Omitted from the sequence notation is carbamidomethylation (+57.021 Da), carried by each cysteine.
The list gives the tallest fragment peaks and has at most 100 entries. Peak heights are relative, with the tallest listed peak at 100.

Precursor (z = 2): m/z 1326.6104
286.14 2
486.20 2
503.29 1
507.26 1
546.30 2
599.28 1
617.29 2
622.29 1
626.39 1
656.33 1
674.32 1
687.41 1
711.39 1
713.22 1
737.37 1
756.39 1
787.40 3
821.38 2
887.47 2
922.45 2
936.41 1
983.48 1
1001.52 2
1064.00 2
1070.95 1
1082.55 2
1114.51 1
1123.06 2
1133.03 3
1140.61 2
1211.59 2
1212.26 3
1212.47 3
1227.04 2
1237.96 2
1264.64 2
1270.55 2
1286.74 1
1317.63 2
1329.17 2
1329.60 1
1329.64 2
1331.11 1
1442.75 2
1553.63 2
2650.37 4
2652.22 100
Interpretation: LSGMLDGLVNVGWVDCDAQDSLCK [0.90]
Elemental formula: C111H178N30O39S3 | Calculated monoisotopic mass: 2651.2030 Da | Error: +1.2 ppm | Share of listed intensity explained: 66% | Protein: DnaJ homolog subfamily C member 10 (Dnajc10, Q9DC23) | Protein positions: 279-302 | Taxon: Mus musculus | Observed mass: 2651.206 Da
Labelled peaks: 507.26 = y4, 599.28 = b6-H2O, 617.29 = b6, 622.29 = y5, 674.32 = b7, 787.40 = b8, 821.38 = y7, 936.41 = y8, 983.48 = b10-NH3, 1082.55 = b11-NH3, 1553.63 = y13, 2652.22 = p

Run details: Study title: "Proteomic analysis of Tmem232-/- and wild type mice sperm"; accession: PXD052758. Species sampled: Mus musculus. Sample details: material: sperm from caudal epididymis; time: 8 weeks old; multiplexed genotypes: Tmem232 knockout and wild type. Digestion of the proteins employed trypsin. Mass spectrometer: timsTOF Pro. Note that fragments of known charge are reported as if singly charged.